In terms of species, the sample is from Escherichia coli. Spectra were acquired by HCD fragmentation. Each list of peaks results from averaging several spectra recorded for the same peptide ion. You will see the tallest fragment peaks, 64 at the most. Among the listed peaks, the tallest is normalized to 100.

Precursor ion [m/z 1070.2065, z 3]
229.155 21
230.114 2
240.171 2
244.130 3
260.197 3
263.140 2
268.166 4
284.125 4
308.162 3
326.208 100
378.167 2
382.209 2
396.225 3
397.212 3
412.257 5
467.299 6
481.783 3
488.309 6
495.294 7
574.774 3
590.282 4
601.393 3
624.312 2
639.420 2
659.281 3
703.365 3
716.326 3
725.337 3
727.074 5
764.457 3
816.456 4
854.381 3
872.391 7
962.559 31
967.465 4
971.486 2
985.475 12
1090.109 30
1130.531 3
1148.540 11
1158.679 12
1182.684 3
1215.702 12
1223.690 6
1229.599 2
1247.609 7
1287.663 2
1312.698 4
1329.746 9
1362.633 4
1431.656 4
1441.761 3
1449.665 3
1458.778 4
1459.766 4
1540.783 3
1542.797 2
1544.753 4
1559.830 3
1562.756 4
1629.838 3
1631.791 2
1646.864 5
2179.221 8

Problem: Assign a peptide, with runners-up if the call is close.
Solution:
#1 ETGAHYGGVLYVDSLSTENGPVPTYIDLLK (99%)

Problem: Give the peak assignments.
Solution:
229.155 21 ?
230.114 2 internal TGA
240.171 2 ?
244.130 3 ?
260.197 3 y2
263.140 2 internal YV
268.166 4 ?
284.125 4 ?
308.162 3 ?
326.208 100 ?
378.167 2 internal YVD
382.209 2 ?
396.225 3 ?
397.212 3 ?
412.257 5 ?
467.299 6 ?
481.783 3 y8²⁺
488.309 6 y4
495.294 7 ?
574.774 3 b11²⁺
590.282 4 internal PTYID
601.393 3 y5
624.312 2 b12²⁺
639.420 2 ?
659.281 3 b6
703.365 3 internal PTYIDL
716.326 3 ?
725.337 3 b14²⁺
727.074 5 ?
764.457 3 y6
816.456 4 ?
854.381 3 b9-H2O
872.391 7 b9
962.559 31 y8
967.465 4 b10-H2O
971.486 2 ?
985.475 12 b10
1090.109 30 ?
1130.531 3 b11-H2O
1148.540 11 b11
1158.679 12 y10
1182.684 3 ?
1215.702 12 y11
1223.690 6 ?
1229.599 2 b12-H2O
1247.609 7 b12
1287.663 2 ?
1312.698 4 ?
1329.746 9 y12
1362.633 4 b13
1431.656 4 b14-H2O
1441.761 3 y13-NH3
1449.665 3 b14
1458.778 4 y13
1459.766 4 y13 M+1
1540.783 3 ?
1542.797 2 y14-NH3
1544.753 4 b15-H2O
1559.830 3 y14
1562.756 4 b15
1629.838 3 y15-NH3
1631.791 2 ?
1646.864 5 y15
2179.221 8 ?

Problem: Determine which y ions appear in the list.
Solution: y2, y4, y5, y6, y8, y10, y11, y12, y13, y14 and y15.

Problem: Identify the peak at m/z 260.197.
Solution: At m/z 260.197 the ion is y2, which denotes the last 2 residues (LK), charge 1+.

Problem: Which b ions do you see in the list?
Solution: b6, b9, b10, b11, b12, b13, b14 and b15.